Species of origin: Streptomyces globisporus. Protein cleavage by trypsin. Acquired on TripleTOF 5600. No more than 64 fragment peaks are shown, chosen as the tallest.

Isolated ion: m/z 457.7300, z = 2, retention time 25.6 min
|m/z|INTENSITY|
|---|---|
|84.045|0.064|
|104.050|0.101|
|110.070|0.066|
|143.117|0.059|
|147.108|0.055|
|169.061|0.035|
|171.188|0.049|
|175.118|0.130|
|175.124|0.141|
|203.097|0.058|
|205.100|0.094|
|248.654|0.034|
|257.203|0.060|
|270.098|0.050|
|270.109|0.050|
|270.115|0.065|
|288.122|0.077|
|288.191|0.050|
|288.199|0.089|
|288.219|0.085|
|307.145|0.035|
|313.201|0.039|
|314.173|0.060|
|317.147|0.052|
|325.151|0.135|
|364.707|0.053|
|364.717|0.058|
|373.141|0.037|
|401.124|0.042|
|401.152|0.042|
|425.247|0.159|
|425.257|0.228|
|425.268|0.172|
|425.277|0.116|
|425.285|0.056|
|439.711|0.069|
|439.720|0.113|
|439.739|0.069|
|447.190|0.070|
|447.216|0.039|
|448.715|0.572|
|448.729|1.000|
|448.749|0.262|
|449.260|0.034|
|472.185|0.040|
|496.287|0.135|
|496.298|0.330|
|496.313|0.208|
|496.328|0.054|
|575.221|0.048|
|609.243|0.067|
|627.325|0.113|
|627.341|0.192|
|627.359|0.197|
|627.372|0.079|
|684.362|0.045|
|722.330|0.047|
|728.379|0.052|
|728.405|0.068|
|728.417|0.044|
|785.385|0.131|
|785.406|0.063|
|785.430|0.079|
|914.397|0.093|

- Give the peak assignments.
  175.118  y1+ +R
288.199  y2+ +L
425.257  y3+ +H
496.298  y4+ +A
248.654  y4++
627.341  y5+ +M
314.173  y5++
728.379  y6+ +T
785.406  y7+ +G
288.122  b3+ +EGT
169.061  b2-H2O+
270.109  b3-H2O+
401.152  b4-H2O+
472.185  b5-H2O+
609.243  b6-H2O+
722.330  b7-H2O+
448.729  prec-H2O++
84.045  imm E-H2O
104.050  imm M
110.070  imm H

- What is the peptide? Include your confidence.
  EGTMAHLR, probability 99%

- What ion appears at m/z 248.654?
  The identity of the m/z 248.654 peak is y4++: the last 4 residues (AHLR), charge 2+.

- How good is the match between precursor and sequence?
  We calculate m/z 457.7293, so the error is +1.6 ppm.

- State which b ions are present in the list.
  b3.

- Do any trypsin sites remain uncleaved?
  Zero.